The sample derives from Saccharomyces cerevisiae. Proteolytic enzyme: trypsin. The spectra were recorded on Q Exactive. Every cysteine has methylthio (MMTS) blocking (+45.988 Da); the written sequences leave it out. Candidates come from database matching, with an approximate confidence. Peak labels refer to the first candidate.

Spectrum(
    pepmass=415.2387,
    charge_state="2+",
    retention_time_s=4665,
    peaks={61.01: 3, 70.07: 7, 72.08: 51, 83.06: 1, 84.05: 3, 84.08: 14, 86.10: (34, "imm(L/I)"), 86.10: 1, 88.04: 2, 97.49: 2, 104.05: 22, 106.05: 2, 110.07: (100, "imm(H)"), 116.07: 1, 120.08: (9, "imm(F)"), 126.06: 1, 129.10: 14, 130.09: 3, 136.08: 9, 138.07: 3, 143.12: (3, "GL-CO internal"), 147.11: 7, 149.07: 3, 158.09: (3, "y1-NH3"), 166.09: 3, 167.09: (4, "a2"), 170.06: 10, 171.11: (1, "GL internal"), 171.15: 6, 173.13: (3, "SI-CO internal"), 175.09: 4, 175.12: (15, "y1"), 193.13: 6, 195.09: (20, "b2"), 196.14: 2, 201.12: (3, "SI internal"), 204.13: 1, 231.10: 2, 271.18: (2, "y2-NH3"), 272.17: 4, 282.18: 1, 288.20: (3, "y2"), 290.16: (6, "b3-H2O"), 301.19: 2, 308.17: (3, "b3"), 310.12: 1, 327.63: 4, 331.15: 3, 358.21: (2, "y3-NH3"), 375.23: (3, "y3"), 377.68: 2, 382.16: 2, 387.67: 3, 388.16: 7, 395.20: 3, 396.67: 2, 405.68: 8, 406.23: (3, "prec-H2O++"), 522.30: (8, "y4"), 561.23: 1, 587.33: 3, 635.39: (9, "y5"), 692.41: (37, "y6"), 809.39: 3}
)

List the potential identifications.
{"HGLFSIR": "99%"}

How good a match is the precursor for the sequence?
We calculate m/z 415.2376, so the error is +2.7 ppm.

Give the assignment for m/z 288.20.
The peak at m/z 288.20 is the ion y2, which here means the last 2 residues (IR), charge 1+.